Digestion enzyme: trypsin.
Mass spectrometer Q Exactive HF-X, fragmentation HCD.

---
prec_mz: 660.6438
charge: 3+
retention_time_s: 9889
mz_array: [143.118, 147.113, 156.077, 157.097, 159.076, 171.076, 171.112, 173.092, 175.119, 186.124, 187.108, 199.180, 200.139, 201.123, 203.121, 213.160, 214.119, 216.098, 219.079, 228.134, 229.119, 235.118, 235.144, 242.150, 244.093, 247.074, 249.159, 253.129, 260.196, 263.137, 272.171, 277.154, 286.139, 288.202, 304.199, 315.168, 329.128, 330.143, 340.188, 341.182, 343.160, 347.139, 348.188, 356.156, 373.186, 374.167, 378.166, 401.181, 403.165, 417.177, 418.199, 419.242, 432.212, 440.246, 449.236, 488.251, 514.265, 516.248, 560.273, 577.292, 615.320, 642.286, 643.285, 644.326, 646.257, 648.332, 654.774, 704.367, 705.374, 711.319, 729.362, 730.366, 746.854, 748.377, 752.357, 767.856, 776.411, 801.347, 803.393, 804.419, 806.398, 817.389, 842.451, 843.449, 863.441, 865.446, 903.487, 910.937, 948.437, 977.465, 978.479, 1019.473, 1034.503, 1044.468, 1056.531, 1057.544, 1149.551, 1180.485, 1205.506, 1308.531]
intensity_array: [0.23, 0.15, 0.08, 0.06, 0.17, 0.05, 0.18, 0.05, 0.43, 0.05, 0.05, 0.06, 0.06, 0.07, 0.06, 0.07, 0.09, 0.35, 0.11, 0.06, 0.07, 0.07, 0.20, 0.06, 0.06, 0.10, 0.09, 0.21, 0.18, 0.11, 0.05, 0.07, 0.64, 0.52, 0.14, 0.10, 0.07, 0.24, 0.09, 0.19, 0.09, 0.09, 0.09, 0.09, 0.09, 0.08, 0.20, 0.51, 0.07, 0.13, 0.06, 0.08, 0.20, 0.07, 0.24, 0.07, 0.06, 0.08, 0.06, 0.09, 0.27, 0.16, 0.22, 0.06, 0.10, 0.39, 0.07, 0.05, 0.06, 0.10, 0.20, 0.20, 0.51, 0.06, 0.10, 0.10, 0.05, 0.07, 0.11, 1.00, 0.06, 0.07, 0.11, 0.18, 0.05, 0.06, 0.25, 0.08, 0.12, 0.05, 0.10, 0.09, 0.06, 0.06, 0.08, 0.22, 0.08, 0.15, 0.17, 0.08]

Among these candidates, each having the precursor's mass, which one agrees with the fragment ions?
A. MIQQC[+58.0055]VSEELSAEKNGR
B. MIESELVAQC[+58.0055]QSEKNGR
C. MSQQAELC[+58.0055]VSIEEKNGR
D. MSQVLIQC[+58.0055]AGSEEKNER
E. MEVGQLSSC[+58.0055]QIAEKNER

D, that is, MSQVLIQC[+58.0055]AGSEEKNER. Matching the b and y ions to the spectrum gives 2 for A, 2 for B, 4 for C, 12 for D and 3 for E.

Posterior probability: 0.99
Marked peaks:
  175.119 y1+
  219.079 b2+
  329.128 b3-H2O+
  347.139 b3+
  401.181 y3-NH3+
  418.199 y3+
  646.257 y11-NH3++
  654.774 y11++
  711.319 y12++
  767.856 y13++
  817.389 y14++
  948.437 y8+
  1019.473 y9+
  1180.485 y10+
  1308.531 y11+